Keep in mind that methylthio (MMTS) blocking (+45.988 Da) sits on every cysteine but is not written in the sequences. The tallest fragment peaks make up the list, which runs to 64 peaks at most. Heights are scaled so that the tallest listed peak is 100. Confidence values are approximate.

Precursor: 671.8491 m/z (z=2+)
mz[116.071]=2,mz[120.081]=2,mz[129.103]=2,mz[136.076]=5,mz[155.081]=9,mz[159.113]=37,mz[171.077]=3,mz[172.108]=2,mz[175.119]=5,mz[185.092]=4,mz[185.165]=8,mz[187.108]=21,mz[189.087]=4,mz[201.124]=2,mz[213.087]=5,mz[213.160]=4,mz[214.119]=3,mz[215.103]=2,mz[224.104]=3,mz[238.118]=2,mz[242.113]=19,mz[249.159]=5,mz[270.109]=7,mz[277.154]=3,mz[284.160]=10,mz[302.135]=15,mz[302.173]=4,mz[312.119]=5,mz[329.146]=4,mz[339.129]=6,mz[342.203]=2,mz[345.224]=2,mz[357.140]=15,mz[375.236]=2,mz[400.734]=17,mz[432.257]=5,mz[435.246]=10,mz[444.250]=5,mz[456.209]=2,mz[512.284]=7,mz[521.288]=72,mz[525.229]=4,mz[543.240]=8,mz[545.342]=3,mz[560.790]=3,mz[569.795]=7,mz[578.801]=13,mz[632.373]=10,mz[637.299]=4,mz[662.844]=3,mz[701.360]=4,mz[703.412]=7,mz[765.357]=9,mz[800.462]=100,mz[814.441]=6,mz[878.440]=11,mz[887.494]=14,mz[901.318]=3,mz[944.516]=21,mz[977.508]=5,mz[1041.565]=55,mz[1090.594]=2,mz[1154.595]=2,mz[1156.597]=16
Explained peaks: y1 +R 175.12; y3 +GL 345.22; y4 +S 432.26; y5 +L 545.34; y6 +S 632.37; y7 +A 703.41; y8 +P 800.46; y8 2+ 400.73; y9 +S 887.49; y9 2+ 444.25; y10 +G 944.52; y11 +P 1041.57; y11 2+ 521.29; y12 +D 1156.60; y12 2+ 578.80; b2 +SV 187.11; b3 +D 302.14; b5 +PG 456.21; b6 +S 543.24; y9-H2O 2+ 435.25; y11-H2O 2+ 512.28; y12-H2O 2+ 569.80; b6-H2O 525.23; a2 159.11; prec-H2O 2+ 662.84; internal PG 155.08; internal SP 185.09; internal SL 201.12; internal DP 213.09; internal VD 215.10; internal PGS-H2O 224.10; internal PGS 242.11; internal DPG 270.11; internal DPGS 357.14
Match: SVDPGSPASLSGLR 90%
Mass error: -3.9 ppm | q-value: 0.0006 | Taxon: Rattus norvegicus | Neutral mass: 1341.684 Da

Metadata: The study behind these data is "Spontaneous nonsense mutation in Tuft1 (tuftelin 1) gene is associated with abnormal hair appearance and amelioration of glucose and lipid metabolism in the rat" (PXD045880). The sample analysed here came from Rattus norvegicus. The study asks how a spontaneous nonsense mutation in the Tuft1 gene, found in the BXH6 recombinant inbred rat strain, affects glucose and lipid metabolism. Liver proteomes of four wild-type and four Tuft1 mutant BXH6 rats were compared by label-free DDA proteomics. The sample: strain: BXH6 recombinant inbred; material: liver; genotype: Tuft1 nonsense mutant. Proteolysis: trypsin. The spectra come from Orbitrap Exploris 480, and fragmentation was by HCD.